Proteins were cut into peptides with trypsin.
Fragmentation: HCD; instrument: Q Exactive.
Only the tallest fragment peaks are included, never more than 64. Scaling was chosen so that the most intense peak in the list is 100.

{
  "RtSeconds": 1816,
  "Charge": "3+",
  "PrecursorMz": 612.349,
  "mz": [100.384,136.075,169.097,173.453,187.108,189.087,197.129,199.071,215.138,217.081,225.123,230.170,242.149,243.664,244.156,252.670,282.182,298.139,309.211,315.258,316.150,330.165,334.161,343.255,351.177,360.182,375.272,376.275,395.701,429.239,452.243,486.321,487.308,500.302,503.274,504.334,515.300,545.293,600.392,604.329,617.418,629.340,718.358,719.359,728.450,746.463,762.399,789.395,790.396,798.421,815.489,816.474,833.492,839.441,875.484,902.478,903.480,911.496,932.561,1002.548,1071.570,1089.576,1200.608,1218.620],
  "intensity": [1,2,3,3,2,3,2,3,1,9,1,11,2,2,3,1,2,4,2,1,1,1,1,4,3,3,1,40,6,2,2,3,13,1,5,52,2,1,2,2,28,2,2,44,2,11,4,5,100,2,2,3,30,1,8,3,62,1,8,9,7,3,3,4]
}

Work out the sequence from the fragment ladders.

The uncharged mass of the precursor at m/z 612.349 (3+) is 1834.025 Da.

y ladder as read from the C-terminus, with water plus a proton (19.018) as the base:
y1 376.275: +357.257 = K(+229.16)
y2 504.334: +128.059 = Q
y3 617.418: +113.084 = L/I
y4 746.463: +129.045 = E
y5 833.492: +87.029 = S
y6 932.561: +99.069 = V
MH+ exceeds the last y ion by 902.47, corresponding to an unassigned stretch

b ions read from the N-terminal end; the starting point is a proton (1.007):
b1 343.255: +342.248 = L/I with the terminal +229.16
b3 604.329: +261.074 = a gap consistent with C(+57.02) + T, or M(+15.99) + N
b4 719.359: +115.030 = D
b5 790.396: +71.037 = A
b6 903.480: +113.084 = L/I
b7 1002.548: +99.068 = V
b8 1089.576: +87.028 = S
b9 1218.620: +129.044 = E
Last b ion to MH+ minus water: 598.40 = an unassigned stretch

Together the steps give (tmt)-L[261.074]DALVSELQK(tmt), with each open stretch written as its mass. Leu and Ile weigh the same, so both are written L.

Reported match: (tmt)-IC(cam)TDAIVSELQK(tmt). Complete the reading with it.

261.074 = C(cam)T (calculated 261.078)
Total: 1834.028 Da calculated, 1834.025 Da from the precursor.

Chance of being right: 0.99
Ions assigned:
int(VS-H2O): 169.097
int(VS): 187.108
int(TD-CO): 189.087
int(TD-H2O): 199.071
int(TD): 217.081
intact tag: 230.170
int(LQ): 242.149
y2-NH3++: 244.156
y2++: 252.670
int(VSE-H2O): 298.139
y3++: 309.211
a1+: 315.258
int(VSE): 316.150
int(SEL): 330.165
b1+: 343.255
y1+: 376.275
y2-H2O+: 486.321
y2-NH3+: 487.308
y2+: 504.334
y3-NH3+: 600.392
b3+: 604.329
y3+: 617.418
b4+: 719.359
y4-H2O+: 728.450
y4+: 746.463
a5+: 762.399
b5+: 790.396
y5-H2O+: 815.489
y5+: 833.492
a6+: 875.484
b6+: 903.480
y6+: 932.561
b7+: 1002.548
b8-H2O+: 1071.570
b8+: 1089.576
b9-H2O+: 1200.608
b9+: 1218.620